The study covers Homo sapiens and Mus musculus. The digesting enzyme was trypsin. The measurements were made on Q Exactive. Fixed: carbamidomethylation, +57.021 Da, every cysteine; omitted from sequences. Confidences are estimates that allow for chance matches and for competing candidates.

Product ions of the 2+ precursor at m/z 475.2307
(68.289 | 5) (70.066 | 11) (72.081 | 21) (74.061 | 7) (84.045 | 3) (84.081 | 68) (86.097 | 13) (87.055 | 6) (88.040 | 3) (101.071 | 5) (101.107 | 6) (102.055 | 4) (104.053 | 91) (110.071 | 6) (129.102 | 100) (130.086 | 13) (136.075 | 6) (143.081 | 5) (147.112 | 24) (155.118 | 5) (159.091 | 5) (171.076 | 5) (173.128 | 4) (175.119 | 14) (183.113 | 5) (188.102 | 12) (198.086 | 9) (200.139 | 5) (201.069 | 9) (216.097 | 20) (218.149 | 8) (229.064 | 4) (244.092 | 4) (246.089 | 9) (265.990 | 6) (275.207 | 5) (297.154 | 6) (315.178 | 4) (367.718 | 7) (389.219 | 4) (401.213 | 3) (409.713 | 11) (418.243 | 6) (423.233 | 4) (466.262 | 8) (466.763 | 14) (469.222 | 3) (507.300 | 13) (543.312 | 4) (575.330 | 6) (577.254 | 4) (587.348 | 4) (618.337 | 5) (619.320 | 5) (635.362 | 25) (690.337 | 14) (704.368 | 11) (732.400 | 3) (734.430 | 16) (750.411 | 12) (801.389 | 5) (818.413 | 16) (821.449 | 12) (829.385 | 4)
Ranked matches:
1) MNENWKK | 0.99
Theoretical neutral mass: 948.4487 Da
Backbone bonds with an ion: 5 of 6
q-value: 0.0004
Ions assigned:
- E-H2O immonium, 84.045
- K-NH3 immonium, 84.081
- N immonium, 87.055
- K immonium, 101.107
- E immonium, 102.055
- M immonium, 104.053
- y1-H2O, 129.102
- y1-NH3, 130.086
- y1, 147.112
- W immonium, 159.091
- b2-NH3, 229.064
- b2, 246.089
- y2, 275.207
- y6^2+, 409.713
- y4, 575.330
- y5, 704.368
- y6-NH3, 801.389
- y6, 818.413
Likely co-fragmented peptide: KAYGQALAK (2+, m/z 475.28): b2 200.139, y2 218.149, y6 587.348, b6 619.320, b7 732.400, y7 750.411, y8 821.449